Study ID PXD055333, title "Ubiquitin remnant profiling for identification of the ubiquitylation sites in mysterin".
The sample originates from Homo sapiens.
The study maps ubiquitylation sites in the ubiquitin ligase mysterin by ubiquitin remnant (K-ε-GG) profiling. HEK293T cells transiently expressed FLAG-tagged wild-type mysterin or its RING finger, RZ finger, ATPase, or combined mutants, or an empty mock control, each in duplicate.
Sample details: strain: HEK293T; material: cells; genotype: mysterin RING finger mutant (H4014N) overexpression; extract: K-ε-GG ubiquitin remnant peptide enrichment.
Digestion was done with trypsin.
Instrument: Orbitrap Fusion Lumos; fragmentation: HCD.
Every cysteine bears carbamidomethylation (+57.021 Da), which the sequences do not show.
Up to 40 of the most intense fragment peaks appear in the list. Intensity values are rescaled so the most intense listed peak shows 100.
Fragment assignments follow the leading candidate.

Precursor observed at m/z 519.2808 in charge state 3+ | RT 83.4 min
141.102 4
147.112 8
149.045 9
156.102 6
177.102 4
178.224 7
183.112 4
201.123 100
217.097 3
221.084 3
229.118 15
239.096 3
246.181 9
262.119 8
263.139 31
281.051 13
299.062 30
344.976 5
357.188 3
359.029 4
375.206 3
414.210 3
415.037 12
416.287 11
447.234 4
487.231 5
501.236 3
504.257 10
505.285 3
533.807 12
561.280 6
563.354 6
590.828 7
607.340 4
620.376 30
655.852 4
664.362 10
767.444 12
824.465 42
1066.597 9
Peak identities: y1 at 147.11, y2 at 246.18, y4 at 416.29, y5 at 563.35, y6 at 620.38, y7 at 767.44, y8 at 824.47, y9 at 1066.60, y9(2+) at 533.81, y10(2+) at 590.83, y11(2+) at 664.36, b2 at 229.12, y11-NH3(2+) at 655.85, a2 at 201.12, internal FN at 262.12, internal NK[GG] at 357.19, internal NK[GG]G at 414.21, internal K[GG]GF at 447.23, internal FNK[GG] at 504.26, internal FNK[GG]G at 561.28
Rank 1: DIFNK[GG]GFGFGLVK (high)
Modified residues: a diglycine remnant of ubiquitin on K5; Calculated monoisotopic mass: 1554.8195 Da; Error: +0.7 ppm; Protein: Non-selective voltage-gated ion channel VDAC2 (VDAC2, P45880); Species: Homo sapiens; Neutral mass: 1554.821 Da; Order taken from the database: D1-I2, G10-L11